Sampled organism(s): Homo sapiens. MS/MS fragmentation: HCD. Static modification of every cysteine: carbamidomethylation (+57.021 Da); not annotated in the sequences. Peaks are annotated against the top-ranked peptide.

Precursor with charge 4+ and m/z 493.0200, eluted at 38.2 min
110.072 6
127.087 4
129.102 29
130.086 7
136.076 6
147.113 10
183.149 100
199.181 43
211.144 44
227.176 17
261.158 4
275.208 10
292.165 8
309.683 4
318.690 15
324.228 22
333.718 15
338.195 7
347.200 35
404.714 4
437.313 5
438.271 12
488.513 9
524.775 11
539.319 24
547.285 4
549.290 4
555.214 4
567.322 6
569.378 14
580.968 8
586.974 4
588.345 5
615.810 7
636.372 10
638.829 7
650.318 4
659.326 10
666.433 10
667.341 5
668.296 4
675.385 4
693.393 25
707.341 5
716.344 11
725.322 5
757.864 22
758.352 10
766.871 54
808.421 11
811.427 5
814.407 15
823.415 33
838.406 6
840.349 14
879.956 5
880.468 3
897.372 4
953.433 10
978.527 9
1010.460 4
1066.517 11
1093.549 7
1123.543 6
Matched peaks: [(110.072, "imm(H)"), (129.102, "y1-H2O"), (130.086, "y1-NH3"), (136.076, "imm(Y)"), (147.113, "y1"), (183.149, "a2"), (199.181, "int IL-CO"), (211.144, "b2"), (227.176, "int IL"), (261.158, "y4-H2O^2"), (275.208, "y2"), (292.165, "int YK"), (309.683, "y5-H2O^2"), (318.690, "y5^2"), (324.228, "b3"), (338.195, "y6-H2O^2"), (347.200, "y6^2"), (404.714, "y7^2"), (437.313, "b4"), (438.271, "y3"), (488.513, "prec-H2O^4"), (524.775, "b10^2"), (539.319, "y4"), (547.285, "y10^2"), (586.974, "y16^3"), (615.810, "y11^2"), (636.372, "y5"), (638.829, "b12^2"), (650.318, "y12-H2O^2"), (659.326, "y12^2"), (667.341, "b13^2"), (675.385, "y6-H2O"), (693.393, "y6"), (716.344, "y13^2"), (758.352, "y14-NH3^2"), (766.871, "y14^2"), (808.421, "y7"), (814.407, "y15-H2O^2"), (823.415, "y15^2"), (879.956, "y16^2"), (978.527, "y9"), (1093.549, "y10")]
ID: PILLTNSHDGLDGPTYKK
Probability correct: 0.90
Modified residues: none
Formula: C88H141N23O28
Calculated monoisotopic mass: 1968.0316 Da
Backbone bonds with an ion: 16 of 17
Protein: Proteasome activator complex subunit 3 (PSME3, P61289)
Protein positions: 69-86